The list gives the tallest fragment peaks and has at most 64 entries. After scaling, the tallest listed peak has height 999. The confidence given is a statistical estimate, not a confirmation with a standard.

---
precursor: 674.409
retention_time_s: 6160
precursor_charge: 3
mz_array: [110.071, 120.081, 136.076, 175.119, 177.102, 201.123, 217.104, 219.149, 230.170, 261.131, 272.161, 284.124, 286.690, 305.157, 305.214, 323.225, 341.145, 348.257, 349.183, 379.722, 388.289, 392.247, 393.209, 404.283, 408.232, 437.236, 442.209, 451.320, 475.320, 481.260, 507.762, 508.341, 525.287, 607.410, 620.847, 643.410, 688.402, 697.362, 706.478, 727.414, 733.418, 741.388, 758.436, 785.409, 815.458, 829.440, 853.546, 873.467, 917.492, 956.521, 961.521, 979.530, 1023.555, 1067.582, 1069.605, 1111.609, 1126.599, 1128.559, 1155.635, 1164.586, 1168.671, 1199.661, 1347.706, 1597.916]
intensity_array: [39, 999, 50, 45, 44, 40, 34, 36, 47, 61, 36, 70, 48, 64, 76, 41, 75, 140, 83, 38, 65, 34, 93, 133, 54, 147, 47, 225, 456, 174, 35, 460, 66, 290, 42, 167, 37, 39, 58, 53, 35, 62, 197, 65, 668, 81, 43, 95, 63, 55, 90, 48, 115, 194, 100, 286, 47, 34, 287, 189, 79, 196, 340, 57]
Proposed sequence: TGLLGFVGPGGLVFVVGK(tmtpro) (confidence 0.99)
Intensity explained: 31% | Bonds covered: 9 of 17 | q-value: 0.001 | Taxon: Rattus norvegicus | Observed mass: 2020.205 Da
Fragment annotation: 451.320 y(1); 508.341 y(2); 607.410 y(3); 706.478 y(4); 853.546 y(5); 272.161 b(3); 688.402 b(7); 956.521 b(11); 1069.605 b(12); 1168.671 b(13); 727.414 b(8)-H2O; 120.081 immonium F; 305.214 intact tag

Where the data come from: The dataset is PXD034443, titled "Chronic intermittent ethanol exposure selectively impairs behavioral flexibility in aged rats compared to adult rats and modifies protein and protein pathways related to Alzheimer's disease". Material from Rattus norvegicus was analysed. Sample details: material: hippocampus; time: aged (70 weeks old at start); tmt mix: ethanol gavage and water gavage rats; fraction: 23. The protease here was trypsin. The measurements were made on Q Exactive HF.